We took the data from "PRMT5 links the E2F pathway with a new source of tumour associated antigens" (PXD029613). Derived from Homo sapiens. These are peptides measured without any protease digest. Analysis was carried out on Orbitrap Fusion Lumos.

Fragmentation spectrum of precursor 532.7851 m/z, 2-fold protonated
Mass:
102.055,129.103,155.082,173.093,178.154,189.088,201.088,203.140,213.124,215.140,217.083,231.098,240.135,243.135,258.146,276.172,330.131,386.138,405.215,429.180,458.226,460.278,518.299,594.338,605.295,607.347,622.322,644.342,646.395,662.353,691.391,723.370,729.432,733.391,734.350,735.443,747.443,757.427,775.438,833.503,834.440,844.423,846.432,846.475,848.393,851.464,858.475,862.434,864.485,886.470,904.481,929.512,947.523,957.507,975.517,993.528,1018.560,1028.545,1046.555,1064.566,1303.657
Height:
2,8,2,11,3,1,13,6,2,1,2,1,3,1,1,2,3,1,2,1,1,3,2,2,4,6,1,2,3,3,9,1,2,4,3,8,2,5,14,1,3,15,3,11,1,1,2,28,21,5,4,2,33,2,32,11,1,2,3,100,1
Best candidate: AEEKFKEIA
Probability correct: 99%
PTMs: none | Chemical formula: C48H77N11O16 | Monoisotopic mass: 1063.5550 Da | Share of listed intensity explained: 78% | Cleavages seen: 8 of 8 | Observed mass: 1063.556 Da | Order not fixed by the main ion series: none
Identified fragments:
- y(2)+ +IA, 203.140
- y(4)+ +KE, 460.278
- y(5)+ +F, 607.347
- y(6)+ +K, 735.443
- y(7)+ +E, 864.485
- y(8)+ +E, 993.528
- b(2)+ +AE, 201.088
- b(3)+ +E, 330.131
- b(4)+ +K, 458.226
- b(5)+ +F, 605.295
- b(6)+ +K, 733.391
- b(7)+ +E, 862.434
- b(8)+ +I, 975.517
- y(7)-H2O+, 846.475
- b(7)-H2O+, 844.423
- b(8)-H2O+, 957.507
- a(2)+, 173.093
- a(7)+, 834.440
- a(8)+, 947.523
- precursor+, 1064.566
- internal-EI-CO, 215.140
- internal-EK-H2O, 240.135
- internal-EI, 243.135
- internal-EK, 258.146
- internal-KF, 276.172
- internal-EKF, 405.215
- internal-FKEI, 518.299
- imm E, 102.055